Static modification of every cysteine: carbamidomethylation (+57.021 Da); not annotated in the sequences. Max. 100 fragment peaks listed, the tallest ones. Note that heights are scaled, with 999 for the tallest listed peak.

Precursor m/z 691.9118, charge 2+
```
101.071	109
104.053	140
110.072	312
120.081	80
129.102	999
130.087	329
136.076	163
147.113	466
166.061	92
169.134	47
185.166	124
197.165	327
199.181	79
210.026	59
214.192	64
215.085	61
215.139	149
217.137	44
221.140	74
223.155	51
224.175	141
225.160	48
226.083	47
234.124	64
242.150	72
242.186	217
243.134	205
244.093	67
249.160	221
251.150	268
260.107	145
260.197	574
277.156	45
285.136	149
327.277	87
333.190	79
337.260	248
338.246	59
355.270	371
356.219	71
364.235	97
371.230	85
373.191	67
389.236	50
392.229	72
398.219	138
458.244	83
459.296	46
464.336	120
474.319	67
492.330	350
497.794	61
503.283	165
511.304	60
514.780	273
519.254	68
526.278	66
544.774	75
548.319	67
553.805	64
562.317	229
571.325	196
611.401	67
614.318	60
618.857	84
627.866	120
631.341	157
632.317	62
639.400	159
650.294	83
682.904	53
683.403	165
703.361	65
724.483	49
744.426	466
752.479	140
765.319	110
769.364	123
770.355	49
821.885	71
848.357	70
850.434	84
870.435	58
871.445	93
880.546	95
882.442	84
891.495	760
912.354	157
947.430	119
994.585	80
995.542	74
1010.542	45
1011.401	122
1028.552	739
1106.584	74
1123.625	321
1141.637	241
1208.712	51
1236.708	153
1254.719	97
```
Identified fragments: {"147.113": "y1 +K", "260.197": "y2 +L", "389.236": "y3 +E", "503.283": "y4 +N", "631.341": "y5 +Q", "744.426": "y6 +L", "891.495": "y7 +F", "1028.552": "y8 +H", "514.780": "y8(2+)", "1141.637": "y9 +I", "571.325": "y9(2+)", "1254.719": "y10 +L", "627.866": "y10(2+)", "242.186": "b2 +KL", "355.270": "b3 +I", "492.330": "b4 +H", "639.400": "b5 +F", "752.479": "b6 +L", "880.546": "b7 +Q", "994.585": "b8 +N", "497.794": "b8(2+)", "1123.625": "b9 +E", "562.317": "b9(2+)", "1236.708": "b10 +L", "618.857": "b10(2+)", "129.102": "y1-H2O", "130.087": "y1-NH3", "371.230": "y3-H2O", "614.318": "y5-NH3", "1010.542": "y8-H2O", "224.175": "b2-H2O", "225.160": "b2-NH3", "337.260": "b3-H2O", "338.246": "b3-NH3", "474.319": "b4-H2O", "553.805": "b9-NH3(2+)", "214.192": "a2", "327.277": "a3", "464.336": "a4", "611.401": "a5", "724.483": "a6", "1208.712": "a10", "682.904": "parent-H2O(2+)", "683.403": "parent-NH3(2+)", "215.139": "int. EL-CO", "223.155": "int. IH-CO", "226.083": "int. NE-H2O", "242.150": "int. LQ", "243.134": "int. EL", "244.093": "int. NE", "251.150": "int. IH", "285.136": "int. HF", "364.235": "int. LIH", "398.219": "int. IHF", "511.304": "int. LIHF", "526.278": "int. HFLQ", "101.071": "immonium Q", "110.072": "immonium H", "120.081": "immonium F"}
Candidate: KLIHFLQNELK [confident, 99%]
Chemical formula: C65H107N17O16; Cleavages seen: 10 of 10; Source protein: Isocitrate dehydrogenase [NADP] (icd, P56063); Taxon: Helicobacter pylori; Measured neutral mass: 1381.809 Da; Residues the ladder does not order: none

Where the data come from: Recorded for this sample: organism: Helicobacter pylori. Proteins were subjected to digestion with trypsin.